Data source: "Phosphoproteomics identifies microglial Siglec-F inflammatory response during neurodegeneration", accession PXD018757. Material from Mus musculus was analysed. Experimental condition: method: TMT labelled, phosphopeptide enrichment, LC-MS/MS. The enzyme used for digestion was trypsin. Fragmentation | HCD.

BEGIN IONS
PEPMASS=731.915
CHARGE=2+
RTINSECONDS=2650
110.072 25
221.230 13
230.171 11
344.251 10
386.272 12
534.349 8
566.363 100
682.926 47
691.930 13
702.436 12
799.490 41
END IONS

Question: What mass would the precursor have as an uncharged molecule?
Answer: Taking the proton mass 1.00728 off the m/z and then multiplying by 2 gives 1461.815 Da.

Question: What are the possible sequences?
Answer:
1) [+229.1629]-RPT[+79.9663]PPASAK[+229.1629] (confidence 99%)

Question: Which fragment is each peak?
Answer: [(566.363, "b3-H3PO4"), (682.926, "prec-H3PO4++"), (799.490, "y6"), (702.436, "y5"), (386.272, "b1"), (230.171, "tag ion"), (534.349, "y3")]

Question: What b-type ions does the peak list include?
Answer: b1.

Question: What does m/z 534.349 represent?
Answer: m/z 534.349, ion y3, the last 3 residues (SAK), charge 1+.

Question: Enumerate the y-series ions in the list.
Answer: y3, y5 and y6.

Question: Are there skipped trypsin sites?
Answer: Count: 0.